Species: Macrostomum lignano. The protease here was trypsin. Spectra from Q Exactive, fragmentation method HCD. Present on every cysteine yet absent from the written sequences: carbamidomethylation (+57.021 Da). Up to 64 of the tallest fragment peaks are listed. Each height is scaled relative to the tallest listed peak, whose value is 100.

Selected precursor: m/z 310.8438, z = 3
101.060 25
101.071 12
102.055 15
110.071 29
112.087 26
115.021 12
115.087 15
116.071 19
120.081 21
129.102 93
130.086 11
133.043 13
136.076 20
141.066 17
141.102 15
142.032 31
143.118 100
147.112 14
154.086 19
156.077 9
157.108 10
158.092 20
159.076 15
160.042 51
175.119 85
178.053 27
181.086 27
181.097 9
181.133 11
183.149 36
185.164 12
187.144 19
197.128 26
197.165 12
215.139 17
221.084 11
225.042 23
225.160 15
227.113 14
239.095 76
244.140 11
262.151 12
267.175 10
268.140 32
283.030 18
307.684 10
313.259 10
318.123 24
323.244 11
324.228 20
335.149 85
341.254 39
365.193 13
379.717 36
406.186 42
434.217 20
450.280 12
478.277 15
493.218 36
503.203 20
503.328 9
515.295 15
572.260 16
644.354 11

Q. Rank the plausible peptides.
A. KIVPSACR
Reliability: 99%

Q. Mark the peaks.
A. 112.09 [imm. R-NH3], 133.04 [imm. C(cam)], 157.11 [y1-H2O], 158.09 [y1-NH3], 175.12 [y1], 225.16 [b2-NH3], 313.26 [a3], 318.12 [y2-NH3], 323.24 [b3-H2O], 324.23 [b3-NH3], 335.15 [y2], 341.25 [b3], 406.19 [y3], 493.22 [y4], 572.26 [y5-H2O]

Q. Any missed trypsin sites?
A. 1 left uncut: after K1.

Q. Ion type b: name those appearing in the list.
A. b3.

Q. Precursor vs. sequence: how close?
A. The deviation from the calculated m/z of 310.8445 is -2.3 ppm.